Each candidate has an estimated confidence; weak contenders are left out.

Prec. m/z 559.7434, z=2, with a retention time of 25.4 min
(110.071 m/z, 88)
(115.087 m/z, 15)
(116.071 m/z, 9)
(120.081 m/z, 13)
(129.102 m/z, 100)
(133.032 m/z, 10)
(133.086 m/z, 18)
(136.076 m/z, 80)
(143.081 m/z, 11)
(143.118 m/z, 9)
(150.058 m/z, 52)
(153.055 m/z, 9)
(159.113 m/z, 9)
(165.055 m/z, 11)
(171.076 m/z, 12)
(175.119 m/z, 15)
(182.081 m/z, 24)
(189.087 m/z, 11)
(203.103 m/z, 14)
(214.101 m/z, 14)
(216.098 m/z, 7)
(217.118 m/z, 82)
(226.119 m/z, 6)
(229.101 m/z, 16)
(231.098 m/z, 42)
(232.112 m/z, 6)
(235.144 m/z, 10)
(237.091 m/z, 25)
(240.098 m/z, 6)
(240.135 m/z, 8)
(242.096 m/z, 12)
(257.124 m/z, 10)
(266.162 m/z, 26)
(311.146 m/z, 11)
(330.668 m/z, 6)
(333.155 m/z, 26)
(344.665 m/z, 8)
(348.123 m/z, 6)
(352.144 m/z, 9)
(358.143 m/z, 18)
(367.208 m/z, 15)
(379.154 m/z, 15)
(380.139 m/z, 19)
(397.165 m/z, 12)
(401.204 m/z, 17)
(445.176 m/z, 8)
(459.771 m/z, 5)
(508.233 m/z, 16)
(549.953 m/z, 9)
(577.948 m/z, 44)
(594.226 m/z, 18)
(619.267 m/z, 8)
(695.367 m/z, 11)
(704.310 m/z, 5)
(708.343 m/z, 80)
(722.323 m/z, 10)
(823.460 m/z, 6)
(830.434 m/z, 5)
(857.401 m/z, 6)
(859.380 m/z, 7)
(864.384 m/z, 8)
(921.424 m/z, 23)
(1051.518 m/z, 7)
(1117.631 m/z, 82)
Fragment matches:
y1 +M	150.058
y2 +S	237.091
y5 +PME	594.226
y6 +K	722.323
y7 +H	859.380
b3 +QMH	397.165
y3-H2O	348.123
y6-H2O	704.310
b2-H2O	242.096
b3-H2O	379.154
b3-NH3	380.139
b4-NH3	508.233
b7-H2O	864.384
a2	232.112
internal-PME	358.143
internal-PMES	445.176
imm. H	110.071
Suggested sequence: QMHKPMESM (confidence 0.99)
Modified residues: none | Elemental formula: C45H75N13O14S3 | Precursor mass error: +0.3 ppm | Matched intensity: 25% | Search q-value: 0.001 | Protein match: SWI/SNF-related matrix-associated actin-dependent regulator of chromatin subfamily A member 4 (SMARCA4, P51532) | Position in protein: 71-79 | Precursor neutral mass: 1117.472 Da | Order taken from the database: Q1-M2, P5-E7

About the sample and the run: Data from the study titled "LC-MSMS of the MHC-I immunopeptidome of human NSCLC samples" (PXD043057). The sample material stems from Homo sapiens. Protease treatment was omitted before the peptides were measured. Mass spectrometer: orbitrap.